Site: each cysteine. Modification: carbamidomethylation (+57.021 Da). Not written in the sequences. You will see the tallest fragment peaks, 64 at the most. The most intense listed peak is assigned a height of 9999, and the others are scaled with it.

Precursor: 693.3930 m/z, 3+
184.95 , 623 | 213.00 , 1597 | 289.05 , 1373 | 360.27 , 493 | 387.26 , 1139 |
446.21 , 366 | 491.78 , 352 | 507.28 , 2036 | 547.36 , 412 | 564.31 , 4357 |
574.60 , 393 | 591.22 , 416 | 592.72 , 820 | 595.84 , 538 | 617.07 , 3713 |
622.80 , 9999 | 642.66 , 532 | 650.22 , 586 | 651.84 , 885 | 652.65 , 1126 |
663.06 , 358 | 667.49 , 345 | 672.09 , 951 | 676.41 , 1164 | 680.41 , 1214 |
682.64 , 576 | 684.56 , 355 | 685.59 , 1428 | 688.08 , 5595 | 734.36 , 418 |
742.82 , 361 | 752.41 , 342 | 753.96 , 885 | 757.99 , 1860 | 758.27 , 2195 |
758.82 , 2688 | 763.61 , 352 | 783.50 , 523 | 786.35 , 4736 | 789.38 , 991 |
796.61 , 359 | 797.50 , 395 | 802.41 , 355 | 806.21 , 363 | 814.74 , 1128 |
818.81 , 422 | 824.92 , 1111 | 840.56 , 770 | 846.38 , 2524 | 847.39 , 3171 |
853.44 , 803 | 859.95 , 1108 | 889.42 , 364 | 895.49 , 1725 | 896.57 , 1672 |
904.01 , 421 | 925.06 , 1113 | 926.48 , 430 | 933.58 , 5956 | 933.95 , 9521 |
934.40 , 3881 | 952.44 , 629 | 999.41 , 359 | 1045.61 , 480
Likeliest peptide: IVPFGPDISSAVFALGFANR (strong, 90%)
Theoretical neutral mass: 2077.0997 Da | Precursor error: +27.6 ppm | Explained intensity: 31% | Precursor neutral mass: 2077.157 Da | Residues the ladder does not order: I1-V2, P3-P6, D7-S9, S10-V12, F13-L15
Assigned peaks: 289.05 [y(2)], 360.27 [y(3)], 507.28 [y(4)], 547.36 [y(5)-NH3], 564.31 [y(5)], 592.72 [b(12)²⁺], 734.36 [y(14)²⁺], 758.27 [b(15)²⁺], 786.35 [b(16)²⁺], 802.41 [y(16)-H2O²⁺], 859.95 [b(17)²⁺], 895.49 [y(8)], 926.48 [b(9)], 933.95 [y(18)²⁺], 952.44 [b(19)²⁺]

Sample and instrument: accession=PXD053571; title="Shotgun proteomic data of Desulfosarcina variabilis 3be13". The specimen is from Desulfosarcina variabilis str. Montpellier. Experimental condition: strain: 3be13; material: cell pellet. The sample was digested using trypsin. The instrument was Bruker Daltonics amaZon series. Fragment tolerance: 0.5 m/z.